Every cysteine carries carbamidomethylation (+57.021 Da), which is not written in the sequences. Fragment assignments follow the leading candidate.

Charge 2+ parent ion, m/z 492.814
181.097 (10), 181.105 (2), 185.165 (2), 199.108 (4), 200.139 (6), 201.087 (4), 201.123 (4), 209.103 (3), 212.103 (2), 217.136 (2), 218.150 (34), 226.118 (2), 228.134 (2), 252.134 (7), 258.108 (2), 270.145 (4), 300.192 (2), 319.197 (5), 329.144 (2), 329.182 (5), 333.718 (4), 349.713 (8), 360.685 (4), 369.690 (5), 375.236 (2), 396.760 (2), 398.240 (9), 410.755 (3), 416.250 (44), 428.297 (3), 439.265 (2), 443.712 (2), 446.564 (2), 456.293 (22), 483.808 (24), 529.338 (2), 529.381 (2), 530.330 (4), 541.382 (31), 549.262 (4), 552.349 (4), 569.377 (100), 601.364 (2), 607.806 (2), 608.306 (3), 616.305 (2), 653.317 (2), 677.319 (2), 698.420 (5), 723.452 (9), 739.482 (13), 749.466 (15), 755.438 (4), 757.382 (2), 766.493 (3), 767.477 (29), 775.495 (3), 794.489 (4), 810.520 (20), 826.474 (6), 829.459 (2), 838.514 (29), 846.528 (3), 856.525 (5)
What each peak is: int PT-H2O = 181.097; int PT = 199.108; y2-H2O = 200.139; y2-NH3 = 201.123; y2 = 218.150; int PTA-H2O = 252.134; int PTA = 270.145; int SVL = 300.192; y3 = 319.197; b6 2+ = 333.718; b7-H2O 2+ = 375.236; y4-H2O = 398.240; b8-H2O 2+ = 410.755; y4 = 416.250; a4 = 428.297; b4-NH3 = 439.265; b4 = 456.293; precursor-H2O 2+ = 483.808; y5 = 529.338; a5 = 541.382; b5-NH3 = 552.349; b5 = 569.377; a7 = 739.482; b7-H2O = 749.466; b7 = 767.477; a8 = 810.520; b8 = 838.514
Leading candidate: RSVLIPTAK (prob. 99%)
Calculated mass: 983.6128 Da; From protein: Large ribosomal subunit protein mL45 (CTHT_0011970, G0S113); Taxon: Chaetomium thermophilum; Residues whose order the peaks leave open: R1-L4

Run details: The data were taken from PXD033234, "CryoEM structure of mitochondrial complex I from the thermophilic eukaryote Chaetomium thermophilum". The sample derives from Thermochaetoides thermophila. Experimental condition: material: purified mitochondrial complex I. The peptides come from proteins digested with trypsin. Run on Orbitrap Fusion Lumos, fragmented with HCD.